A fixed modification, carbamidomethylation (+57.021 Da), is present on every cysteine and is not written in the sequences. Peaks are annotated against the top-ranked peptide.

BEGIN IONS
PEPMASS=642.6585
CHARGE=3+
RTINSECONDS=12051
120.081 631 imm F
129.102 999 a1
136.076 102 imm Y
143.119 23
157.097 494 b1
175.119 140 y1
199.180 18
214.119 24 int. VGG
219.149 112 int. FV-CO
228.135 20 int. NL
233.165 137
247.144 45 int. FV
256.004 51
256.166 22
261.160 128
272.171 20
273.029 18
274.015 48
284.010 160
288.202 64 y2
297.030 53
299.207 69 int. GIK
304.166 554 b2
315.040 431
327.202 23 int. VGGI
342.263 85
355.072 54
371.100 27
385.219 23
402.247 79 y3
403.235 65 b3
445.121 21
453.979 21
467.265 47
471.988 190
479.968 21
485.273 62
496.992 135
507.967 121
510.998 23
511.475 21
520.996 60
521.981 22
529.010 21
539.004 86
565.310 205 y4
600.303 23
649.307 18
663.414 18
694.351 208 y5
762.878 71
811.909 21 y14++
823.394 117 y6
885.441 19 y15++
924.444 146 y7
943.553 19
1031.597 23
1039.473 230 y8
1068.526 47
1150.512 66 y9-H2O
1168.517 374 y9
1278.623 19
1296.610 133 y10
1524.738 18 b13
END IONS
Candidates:
* (carb)-IFVGGIKEDTEEYNLR (firm)
PTMs: carbamylation on the N-terminus; Chemical formula: C85H132N22O29; Theoretical neutral mass: 1924.9531 Da; Precursor error: +0.3 ppm; Explained intensity: 68%; Backbone bonds with an ion: 13 of 15; Protein's organism: Homo sapiens; Observed mass: 1924.954 Da

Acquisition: The origin of the sample is Homo sapiens. Sample details: strain: HEK293T; material: cells; method: Q Exactive, data-dependent MS/MS. Digestion of the proteins employed trypsin. The technique used to fragment the peptides was HCD.